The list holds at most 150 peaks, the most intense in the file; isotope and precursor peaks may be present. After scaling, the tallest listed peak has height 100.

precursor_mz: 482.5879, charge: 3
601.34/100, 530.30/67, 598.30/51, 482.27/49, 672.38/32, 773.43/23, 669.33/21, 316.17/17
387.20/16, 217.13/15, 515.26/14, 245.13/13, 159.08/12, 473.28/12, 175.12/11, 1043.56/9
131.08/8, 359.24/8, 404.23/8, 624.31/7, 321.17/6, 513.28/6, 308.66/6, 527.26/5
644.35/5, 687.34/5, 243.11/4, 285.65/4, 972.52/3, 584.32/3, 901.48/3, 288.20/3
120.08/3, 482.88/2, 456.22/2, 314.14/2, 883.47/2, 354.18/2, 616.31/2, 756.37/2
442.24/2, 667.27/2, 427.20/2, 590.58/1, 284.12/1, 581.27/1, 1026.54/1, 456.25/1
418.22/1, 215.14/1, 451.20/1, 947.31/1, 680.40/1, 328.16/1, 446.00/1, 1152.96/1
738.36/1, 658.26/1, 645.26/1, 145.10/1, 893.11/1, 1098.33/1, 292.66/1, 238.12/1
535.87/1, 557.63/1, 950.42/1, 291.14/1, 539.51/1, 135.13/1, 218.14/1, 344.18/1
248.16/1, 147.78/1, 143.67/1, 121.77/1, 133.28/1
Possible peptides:
1. GTPFAAQTAAGNAIR: 99%
Elemental formula: C62H100N20O20; Theoretical neutral mass: 1444.7423 Da; Precursor error: -0.3 ppm; Source protein: Small ribosomal subunit protein uS11c (rps11, P56802); Measured neutral mass: 1444.742 Da
Matched peaks: 120.08: immonium F | 131.08: a2 | 159.08: b2 | 175.12: y1 | 217.13: internal PF-CO | 218.14: internal PF-CO isotope | 238.12: b3-H2O | 243.11: internal AGN | 245.13: internal PF | 288.20: y2 | 292.66: y6-NH3^2 | 314.14: internal AAGN | 316.17: internal PFA | 359.24: y3 | 387.20: internal PFAA | 442.24: y9-H2O^2 | 456.22: b5-H2O | 456.25: y4-NH3 | 473.28: y4 | 513.28: y5-NH3 | 515.26: internal PFAAQ | 527.26: b6-H2O | 530.30: y5 | 584.32: y6-NH3 | 601.34: y6 | 616.31: internal PFAAQT | 644.35: y13^2 | 672.38: y7 | 756.37: b8-H2O | 773.43: y8 | 883.47: y9-H2O | 901.48: y9 | 972.52: y10 | 1026.54: y11-NH3 | 1043.56: y11

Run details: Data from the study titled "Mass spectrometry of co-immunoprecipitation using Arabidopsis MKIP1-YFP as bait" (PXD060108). The sample was prepared from Arabidopsis thaliana. Proteolysis: trypsin. The instrument in this experiment was Q Exactive. Fragments with a clear isotope pattern were recalculated as singly charged ions.